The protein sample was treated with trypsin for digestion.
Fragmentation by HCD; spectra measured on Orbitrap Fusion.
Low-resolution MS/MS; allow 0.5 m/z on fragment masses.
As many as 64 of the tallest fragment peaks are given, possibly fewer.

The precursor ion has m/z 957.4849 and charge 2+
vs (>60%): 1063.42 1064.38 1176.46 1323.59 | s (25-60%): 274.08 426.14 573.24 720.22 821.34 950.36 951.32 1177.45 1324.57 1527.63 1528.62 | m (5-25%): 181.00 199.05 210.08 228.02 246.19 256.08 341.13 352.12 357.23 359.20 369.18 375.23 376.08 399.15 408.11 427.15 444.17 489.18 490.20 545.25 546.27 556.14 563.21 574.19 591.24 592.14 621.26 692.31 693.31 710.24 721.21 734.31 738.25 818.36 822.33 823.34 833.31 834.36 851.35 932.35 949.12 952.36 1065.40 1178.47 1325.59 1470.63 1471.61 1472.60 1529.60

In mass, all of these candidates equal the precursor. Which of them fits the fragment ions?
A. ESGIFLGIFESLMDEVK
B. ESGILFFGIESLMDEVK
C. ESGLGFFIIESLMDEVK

Answer: C

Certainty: very high
Annotated peaks:
| m/z | ion |
|---|---|
| 199.05 | b2-H2O |
| 228.02 | y2-H2O |
| 246.19 | y2 |
| 256.08 | b3-H2O |
| 274.08 | b3 |
| 357.23 | y3-H2O |
| 359.20 | a4 |
| 369.18 | b4-H2O |
| 375.23 | y3 |
| 426.14 | b5-H2O |
| 427.15 | b5-H2O isotope |
| 444.17 | b5 |
| 490.20 | y4 |
| 563.21 | a6 |
| 573.24 | b6-H2O |
| 574.19 | b6-H2O isotope |
| 591.24 | b6 |
| 592.14 | b6 isotope |
| 621.26 | y5 |
| 710.24 | a7 |
| 720.22 | b7-H2O |
| 721.21 | b7-H2O isotope |
| 734.31 | y6 |
| 738.25 | b7 |
| 821.34 | y7 |
| 822.33 | y7 isotope |
| 833.31 | b8-H2O |
| 851.35 | b8 |
| 932.35 | y8-H2O |
| 950.36 | y8 |
| 951.32 | y8 isotope |
| 1063.42 | y9 |
| 1064.38 | y9 isotope |
| 1176.46 | y10 |
| 1177.45 | y10 isotope |
| 1323.59 | y11 |
| 1324.57 | y11 isotope |
| 1470.63 | y12 |
| 1471.61 | y12 isotope |
| 1527.63 | y13 |
| 1528.62 | y13 isotope |